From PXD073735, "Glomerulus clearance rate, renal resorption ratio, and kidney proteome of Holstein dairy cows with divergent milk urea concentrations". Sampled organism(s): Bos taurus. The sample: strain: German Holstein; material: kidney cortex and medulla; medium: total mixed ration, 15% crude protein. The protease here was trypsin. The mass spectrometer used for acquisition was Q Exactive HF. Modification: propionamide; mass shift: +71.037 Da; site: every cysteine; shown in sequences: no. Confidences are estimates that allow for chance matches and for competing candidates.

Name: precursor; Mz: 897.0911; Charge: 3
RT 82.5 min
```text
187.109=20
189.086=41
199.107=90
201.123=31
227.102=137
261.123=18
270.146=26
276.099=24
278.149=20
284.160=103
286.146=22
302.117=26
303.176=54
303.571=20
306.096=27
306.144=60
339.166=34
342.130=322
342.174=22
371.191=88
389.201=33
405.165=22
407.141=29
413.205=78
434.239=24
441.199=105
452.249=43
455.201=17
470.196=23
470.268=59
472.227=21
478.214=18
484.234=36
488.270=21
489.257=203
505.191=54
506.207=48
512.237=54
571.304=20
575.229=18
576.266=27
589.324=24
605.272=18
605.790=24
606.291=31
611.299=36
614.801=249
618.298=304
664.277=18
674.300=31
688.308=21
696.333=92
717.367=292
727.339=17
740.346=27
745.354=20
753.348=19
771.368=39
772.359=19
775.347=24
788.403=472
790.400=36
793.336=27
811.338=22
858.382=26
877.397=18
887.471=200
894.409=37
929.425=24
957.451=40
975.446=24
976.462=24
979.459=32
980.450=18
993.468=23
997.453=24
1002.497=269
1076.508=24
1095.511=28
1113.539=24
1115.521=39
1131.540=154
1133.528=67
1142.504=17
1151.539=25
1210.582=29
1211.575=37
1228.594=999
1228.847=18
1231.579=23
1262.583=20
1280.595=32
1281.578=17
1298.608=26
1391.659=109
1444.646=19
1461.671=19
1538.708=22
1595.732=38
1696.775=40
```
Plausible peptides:
* STLSVTCMVTGFYPEDVAVEWQR (0.99)
Mods: only the fixed ones
Mass error: -1.8 ppm
Intensity explained: 82%
Cleavages seen: 18 of 22
Measured neutral mass: 2688.251 Da
Order not fixed by the main ion series: S1-T2, L3-S4, C7-M8, Q22-R23
Annotation: y2 = 303.176, y3 = 489.257, y4 = 618.298, y5 = 717.367, y6 = 788.403, y7 = 887.471, y8 = 1002.497, y9 = 1131.540, y10 = 1228.594, y10++ = 614.801, y11 = 1391.659, y11++ = 696.333, y12 = 1538.708, y13 = 1595.732, y14 = 1696.775, b2 = 189.086, b4 = 389.201, b5 = 488.270, b6 = 589.324, b8 = 894.409, b9 = 993.468, b11 = 1151.539, b12 = 1298.608, b13 = 1461.671, y2-NH3 = 286.146, y3-NH3 = 472.227, y6-NH3 = 771.368, y9-H2O = 1113.539, y10-H2O = 1210.582, y10-NH3 = 1211.575, y10-H2O++ = 605.790, y10-NH3++ = 606.291, b3-H2O = 284.160, b4-H2O = 371.191, b6-H2O = 571.304, b7-H2O = 745.354, b10-H2O = 1076.508, b11-H2O = 1133.528, b12-H2O = 1280.595, internal-SV = 187.109, internal-PE-CO = 199.107, internal-LS = 201.123, internal-PE = 227.102, internal-YP = 261.123, internal-TC = 276.099, internal-CM = 306.096, internal-TGF = 306.144, internal-PED = 342.130, internal-CMV = 405.165, internal-TCM = 407.141, internal-PEDV = 441.199, internal-YPED = 505.191, internal-VTCM = 506.207, internal-PEDVA = 512.237, internal-PEDVAV = 611.299